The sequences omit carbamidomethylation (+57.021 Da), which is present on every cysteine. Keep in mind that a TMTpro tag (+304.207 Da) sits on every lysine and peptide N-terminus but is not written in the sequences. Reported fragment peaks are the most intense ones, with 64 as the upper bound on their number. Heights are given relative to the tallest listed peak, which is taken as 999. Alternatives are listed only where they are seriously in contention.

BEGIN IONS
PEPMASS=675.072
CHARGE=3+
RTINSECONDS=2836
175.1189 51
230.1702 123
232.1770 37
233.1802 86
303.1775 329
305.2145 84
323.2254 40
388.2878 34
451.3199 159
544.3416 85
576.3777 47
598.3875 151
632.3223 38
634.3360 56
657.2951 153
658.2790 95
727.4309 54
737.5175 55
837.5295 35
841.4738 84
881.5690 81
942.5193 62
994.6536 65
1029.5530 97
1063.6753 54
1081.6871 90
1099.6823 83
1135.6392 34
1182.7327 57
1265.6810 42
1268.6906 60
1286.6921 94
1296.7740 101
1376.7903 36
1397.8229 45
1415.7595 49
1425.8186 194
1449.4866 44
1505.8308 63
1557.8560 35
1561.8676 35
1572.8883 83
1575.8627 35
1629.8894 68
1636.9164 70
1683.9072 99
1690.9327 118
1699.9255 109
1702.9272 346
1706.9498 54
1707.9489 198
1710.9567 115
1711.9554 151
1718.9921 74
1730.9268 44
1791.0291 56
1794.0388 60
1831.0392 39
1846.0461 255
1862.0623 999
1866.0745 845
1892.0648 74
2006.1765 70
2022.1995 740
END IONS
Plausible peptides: {"KGSLSTNEFK": "99%"}
PTMs: only the fixed ones | Formula: C72[13C]21H154N16[15N]6O26 | Calculated mass: 2022.1931 Da | Explained intensity: 21% | Bonds covered: 8 of 9 | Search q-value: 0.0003 | Observed mass: 2022.194 Da | Stretches of unproven order: G2-S3
Interpreted peaks: 451.3199 y1, 598.3875 y2, 727.4309 y3, 841.4738 y4, 942.5193 y5, 1029.5530 y6, 1286.6921 y9, 737.5175 b1, 881.5690 b3, 994.6536 b4, 1081.6871 b5, 1182.7327 b6, 1296.7740 b7, 1425.8186 b8, 1572.8883 b9, 1268.6906 y9-H2O, 1063.6753 b5-H2O, 1397.8229 a8, 305.2145 cleaved tag

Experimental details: Derived from Rattus norvegicus. Sample details: material: hippocampus; time: aged (70 weeks old at start); tmt mix: ethanol gavage and water gavage rats; fraction: 15. Proteins were subjected to digestion with trypsin. What were the spectra measured on? Q Exactive HF.